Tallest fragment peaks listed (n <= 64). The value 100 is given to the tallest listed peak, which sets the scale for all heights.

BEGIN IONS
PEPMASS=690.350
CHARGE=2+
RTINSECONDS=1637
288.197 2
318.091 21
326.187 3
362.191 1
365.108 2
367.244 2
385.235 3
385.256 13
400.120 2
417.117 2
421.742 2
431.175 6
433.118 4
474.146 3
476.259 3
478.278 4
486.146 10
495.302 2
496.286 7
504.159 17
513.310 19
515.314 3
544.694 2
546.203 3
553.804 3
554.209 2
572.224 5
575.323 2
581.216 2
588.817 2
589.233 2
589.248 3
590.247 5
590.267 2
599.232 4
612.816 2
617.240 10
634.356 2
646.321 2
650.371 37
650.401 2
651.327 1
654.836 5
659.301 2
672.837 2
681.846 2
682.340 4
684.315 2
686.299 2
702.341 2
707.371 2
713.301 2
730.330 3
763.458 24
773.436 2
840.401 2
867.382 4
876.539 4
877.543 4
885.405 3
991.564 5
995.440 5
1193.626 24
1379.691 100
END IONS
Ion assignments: y3 +PLR (385.256), y4 +Q (513.310), y5 +H (650.371), y6 +I (763.458), y7 +I (876.539), y8 +D (991.564), y8 2+ (496.286), y9 2+ +D (553.804), y10 +S (1193.626), y11 2+ +D (654.836), b5 (504.159), b6 +I (617.240), b7 +I (730.330), b8 +H (867.382), b9 +Q (995.440), y3-H2O (367.244), y4-H2O (495.302), y11-NH3 2+ (646.321), b5-H2O (486.146), b6-H2O (599.232), a6 (589.248), p (1379.691), internal DSD (318.091), internal SDDI (431.175), internal DSDD (433.118), internal IHQP (476.259), y7 isotope (877.543)
Best match: ADSDDIIHQPLR (prob. 99%)
PTMs: none | Monoisotopic mass: 1378.6841 Da | Intensity explained: 80% | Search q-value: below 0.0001 | From protein: MarR/EmrR-family transcriptional regulator (CCNA_00114, A0A0H3C604) | Position in protein: 2-13 | Organism: Caulobacter vibrioides | Measured neutral mass: 1378.685 Da | Residues whose order the peaks leave open: P10-R12

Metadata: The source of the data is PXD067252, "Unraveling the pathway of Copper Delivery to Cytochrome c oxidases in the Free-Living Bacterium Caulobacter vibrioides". organism=Caulobacter vibrioides NA1000. Experimental condition: strain: NA1000; material: whole cells. The protease used was trypsin. Run on timsTOF Pro.